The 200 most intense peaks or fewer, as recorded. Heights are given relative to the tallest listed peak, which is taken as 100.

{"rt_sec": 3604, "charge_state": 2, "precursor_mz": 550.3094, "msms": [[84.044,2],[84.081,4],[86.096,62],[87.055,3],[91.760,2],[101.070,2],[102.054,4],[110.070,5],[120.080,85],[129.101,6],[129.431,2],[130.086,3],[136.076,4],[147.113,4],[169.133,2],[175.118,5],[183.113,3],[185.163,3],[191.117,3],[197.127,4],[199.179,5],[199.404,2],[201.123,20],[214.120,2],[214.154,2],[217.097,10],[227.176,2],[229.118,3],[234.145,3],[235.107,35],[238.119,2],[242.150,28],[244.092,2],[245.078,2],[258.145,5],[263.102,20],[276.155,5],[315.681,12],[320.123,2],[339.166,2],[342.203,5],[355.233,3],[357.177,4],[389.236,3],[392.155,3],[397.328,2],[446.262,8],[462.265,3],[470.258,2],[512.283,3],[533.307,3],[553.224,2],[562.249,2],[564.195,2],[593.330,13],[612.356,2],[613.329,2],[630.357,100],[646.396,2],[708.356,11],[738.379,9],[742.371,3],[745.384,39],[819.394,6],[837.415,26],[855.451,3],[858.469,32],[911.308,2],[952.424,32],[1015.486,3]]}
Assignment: GAILDPASLSR
ID confidence: 99%
Modified residues: none; Calculated monoisotopic mass: 1098.6033 Da; Explained intensity: 47%; Bonds covered: 6 of 10; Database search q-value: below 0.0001; Protein's organism: Toxoplasma gondii; Observed mass: 1098.604 Da; Order taken from the database: G1-I3, S8-S10
Peak annotations: 630.357 y6+, 86.096 immonium L/I, 745.384 y7+, 858.469 y8+, 242.150 b3+, 201.123 internal SL, 315.681 y6++, 342.203 internal ILD, 199.179 internal IL-CO, 175.118 y1+, 183.113 internal SL-H2O, 533.307 y5+, 355.233 b4+, 462.265 y4+, 613.329 y6-NH3+, 227.176 internal IL, 470.258 b5+, 214.154 a3+, 101.070 a2+
Probably co-isolated: DLGSNFC(cam)LTEEHVK (3+, m/z 550.26): 147.113 y1+, 229.118 b2+, 512.283 y4+, 742.371 y6+, 855.451 y7+, 1015.486 y8+

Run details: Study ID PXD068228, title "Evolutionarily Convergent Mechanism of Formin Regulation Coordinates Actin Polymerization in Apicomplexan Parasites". Sample from Toxoplasma gondii ME49. Experimental condition: strain: ME49; extract: in-gel tryptic digest. Protease for the digest: trypsin. Acquired on Orbitrap Eclipse.